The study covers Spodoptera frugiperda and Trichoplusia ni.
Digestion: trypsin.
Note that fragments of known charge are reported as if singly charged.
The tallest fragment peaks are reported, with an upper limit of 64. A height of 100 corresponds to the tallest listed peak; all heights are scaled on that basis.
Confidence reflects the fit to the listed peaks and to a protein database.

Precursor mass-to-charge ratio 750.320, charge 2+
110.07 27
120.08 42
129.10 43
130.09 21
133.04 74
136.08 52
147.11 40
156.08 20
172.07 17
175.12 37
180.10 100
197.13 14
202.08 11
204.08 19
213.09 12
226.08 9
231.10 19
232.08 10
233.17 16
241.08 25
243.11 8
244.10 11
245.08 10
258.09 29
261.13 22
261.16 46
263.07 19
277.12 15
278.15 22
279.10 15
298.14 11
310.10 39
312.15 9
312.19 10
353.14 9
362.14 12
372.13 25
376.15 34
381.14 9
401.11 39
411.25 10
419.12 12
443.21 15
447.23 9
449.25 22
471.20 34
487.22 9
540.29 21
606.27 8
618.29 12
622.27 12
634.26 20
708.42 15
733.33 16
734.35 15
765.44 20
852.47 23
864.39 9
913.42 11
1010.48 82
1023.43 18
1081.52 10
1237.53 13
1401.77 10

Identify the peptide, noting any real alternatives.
{"EEC(+57.02)APC(+57.02)NVYVMK": "very high"}

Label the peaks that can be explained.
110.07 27 none
120.08 42 none
129.10 43 y(1)-18
130.09 21 y(1)-17
133.04 74 immonium C(cam)
136.08 52 immonium Y
147.11 40 y(1)
156.08 20 none
172.07 17 none
175.12 37 none
180.10 100 none
197.13 14 none
202.08 11 none
204.08 19 none
213.09 12 none
226.08 9 none
231.10 19 a(2)
232.08 10 none
233.17 16 none
241.08 25 b(2)-18
243.11 8 none
244.10 11 none
245.08 10 none
258.09 29 none
261.13 22 y(2)-17
261.16 46 none
263.07 19 none
277.12 15 none
278.15 22 y(2)
279.10 15 none
298.14 11 none
310.10 39 none
312.15 9 none
312.19 10 none
353.14 9 none
362.14 12 none
372.13 25 PC(+57.02)N internal
376.15 34 none
381.14 9 none
401.11 39 b(3)-18
411.25 10 none
419.12 12 b(3)
443.21 15 none
447.23 9 none
449.25 22 none
471.20 34 PC(+57.02)NV internal
487.22 9 none
540.29 21 y(4)
606.27 8 none
618.29 12 none
622.27 12 none
634.26 20 PC(+57.02)NVY internal
708.42 15 none
733.33 16 PC(+57.02)NVYV internal
734.35 15 none
765.44 20 none
852.47 23 none
864.39 9 none
913.42 11 y(7)
1010.48 82 y(8)
1023.43 18 none
1081.52 10 y(9)
1237.53 13 none
1401.77 10 none

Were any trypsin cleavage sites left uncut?
No missed sites.

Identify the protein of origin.
NFX1-type zinc finger-containing protein 1 isoform X1 (LOC118268862, A0A9R0EJV6, Spodoptera frugiperda), residues 1290 to 1301 (other genes whose proteins hold it: 1).